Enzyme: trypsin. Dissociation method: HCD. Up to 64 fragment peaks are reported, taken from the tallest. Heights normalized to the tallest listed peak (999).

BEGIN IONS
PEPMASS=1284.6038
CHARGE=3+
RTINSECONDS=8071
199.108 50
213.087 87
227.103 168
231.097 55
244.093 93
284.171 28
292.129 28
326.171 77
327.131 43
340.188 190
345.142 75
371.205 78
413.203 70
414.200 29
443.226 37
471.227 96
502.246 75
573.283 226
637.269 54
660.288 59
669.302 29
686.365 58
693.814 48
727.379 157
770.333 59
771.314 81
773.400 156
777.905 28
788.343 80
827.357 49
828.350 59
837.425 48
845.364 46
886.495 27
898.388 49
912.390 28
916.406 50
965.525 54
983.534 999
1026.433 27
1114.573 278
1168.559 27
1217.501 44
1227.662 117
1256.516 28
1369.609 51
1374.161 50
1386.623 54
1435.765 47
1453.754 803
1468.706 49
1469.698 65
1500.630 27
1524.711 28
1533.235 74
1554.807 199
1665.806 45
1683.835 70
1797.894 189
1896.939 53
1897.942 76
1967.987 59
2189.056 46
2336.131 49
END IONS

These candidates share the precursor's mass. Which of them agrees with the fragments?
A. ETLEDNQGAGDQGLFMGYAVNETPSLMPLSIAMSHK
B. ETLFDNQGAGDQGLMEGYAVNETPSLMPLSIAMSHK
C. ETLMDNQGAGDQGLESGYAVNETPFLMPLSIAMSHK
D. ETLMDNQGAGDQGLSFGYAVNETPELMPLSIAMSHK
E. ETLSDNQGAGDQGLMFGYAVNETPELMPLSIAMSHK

E, ETLSDNQGAGDQGLMFGYAVNETPELMPLSIAMSHK.

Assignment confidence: very high
Peaks accounted for:
199.11,internal-TP
213.09,b2-H2O
227.10,internal-PE
231.10,b2
244.09,internal-DQ
284.17,y2
292.13,internal-GYA
326.17,b3-H2O
327.13,internal-NET-H2O
340.19,internal-PEL
345.14,internal-NET
371.21,y3
413.20,b4-H2O
414.20,internal-DQGL
471.23,internal-PELM
502.25,y4
573.28,y5
660.29,b6
686.37,y6
727.38,y13++
770.33,b7-H2O
771.31,b7-NH3
773.40,y7
777.91,y14++
788.34,b7
827.36,b8-H2O
828.35,b8-NH3
845.36,b8
886.50,y8
898.39,b9-H2O
916.41,b9
965.53,y9-H2O
983.53,y9
1114.57,y10
1227.66,y11
1256.52,b13-NH3
1369.61,b14-NH3
1374.16,y25-NH3++
1386.62,b14
1435.77,y13-H2O
1453.75,y13
1468.71,y27++
1500.63,b15-NH3
1554.81,y14
1683.84,y15
1797.89,y16
1896.94,y17
1897.94,y17 iso1
1967.99,y18